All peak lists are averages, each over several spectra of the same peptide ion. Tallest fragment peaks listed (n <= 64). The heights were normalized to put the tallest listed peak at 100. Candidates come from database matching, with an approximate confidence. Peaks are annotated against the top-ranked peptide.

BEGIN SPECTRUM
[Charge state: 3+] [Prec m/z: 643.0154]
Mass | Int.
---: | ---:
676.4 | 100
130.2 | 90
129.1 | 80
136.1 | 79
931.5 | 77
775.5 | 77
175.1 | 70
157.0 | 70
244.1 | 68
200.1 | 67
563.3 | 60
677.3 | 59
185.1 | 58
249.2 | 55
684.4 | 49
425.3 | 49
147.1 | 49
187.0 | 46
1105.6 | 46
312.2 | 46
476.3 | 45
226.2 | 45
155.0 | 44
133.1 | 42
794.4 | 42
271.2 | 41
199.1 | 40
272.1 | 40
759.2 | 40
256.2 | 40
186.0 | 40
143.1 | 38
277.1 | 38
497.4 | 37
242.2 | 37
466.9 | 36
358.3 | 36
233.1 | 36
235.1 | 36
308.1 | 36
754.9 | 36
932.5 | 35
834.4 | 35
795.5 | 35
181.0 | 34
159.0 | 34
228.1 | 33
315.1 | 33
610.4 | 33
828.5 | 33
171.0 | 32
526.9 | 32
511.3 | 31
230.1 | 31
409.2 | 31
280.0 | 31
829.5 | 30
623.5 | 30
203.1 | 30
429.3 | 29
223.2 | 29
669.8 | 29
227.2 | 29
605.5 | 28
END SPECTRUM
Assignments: 175.1 is y1 +R; 203.1 is y3++ +VM; 476.3 is y4 +A; 676.4 is y6 +AE; 834.4 is y8 +SA; 931.5 is y9 +P; 1105.6 is y11 +SS; 129.1 is b2 +AG; 200.1 is b3 +A; 610.4 is b7; 932.5 is y9 isotope
Leading candidate: AGAVPTLIVSSPSAAEAVMR
Conf.: 99%
Runners-up: none in contention
PTMs: none; Calculated mass: 1926.0244 Da; Share of listed intensity explained: 22%; Protein match: Cytochrome P450 71C3 (CYP71C3, P93703); Position in protein: 98-117; Taxon: Zea mays; Residues the ladder does not order: A1-G2, V4-L7, I8-V9, S13-A14, A15-E16, V18-M19

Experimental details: The sample material stems from Zea mays. Fragmentation: HCD. Fragment m/z values are accurate only to about 0.5.